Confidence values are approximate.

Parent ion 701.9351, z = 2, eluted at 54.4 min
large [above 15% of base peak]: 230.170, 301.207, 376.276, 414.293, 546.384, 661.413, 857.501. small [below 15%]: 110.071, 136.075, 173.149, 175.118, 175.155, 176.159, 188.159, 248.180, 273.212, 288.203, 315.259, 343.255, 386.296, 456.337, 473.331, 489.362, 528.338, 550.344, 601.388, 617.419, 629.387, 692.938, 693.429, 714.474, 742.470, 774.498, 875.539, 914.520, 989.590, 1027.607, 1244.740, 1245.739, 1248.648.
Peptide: (tmt)-AINTLN(deam)GLK(tmt)
Estimated confidence: firm
PTMs: a TMT 6/10/11-plex tag on the N-terminus, deamidation on N6 and a TMT 6/10/11-plex tag on K9
Chemical formula: C57[13C]8H113N13[15N]2O18
Theoretical neutral mass: 1401.8597 Da
Share of listed intensity explained: 77%
Backbone bonds with an ion: 8 of 8
Precursor neutral mass: 1401.856 Da
Stretches of unproven order: none
Peak labels:
376.276  y1
489.362  y2
546.384  y3
661.413  y4
774.498  y5
875.539  y6
989.590  y7
301.207  b1
414.293  b2
528.338  b3
629.387  b4
742.470  b5
857.501  b6
914.520  b7
1027.607  b8
273.212  a1
386.296  a2
601.388  a4
714.474  a5
692.938  precursor-H2O 2+
693.429  precursor-NH3 2+
230.170  cleaved tag

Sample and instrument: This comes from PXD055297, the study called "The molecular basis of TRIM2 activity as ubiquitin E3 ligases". The study covers Homo sapiens and Mus musculus. Sample details: method: TMT isobaric labelling, high pH reversed-phase fractionation, nanoLC-MS/MS DDA; fraction: fraction 3. enzyme=trypsin. Precursor fragmentation: HCD.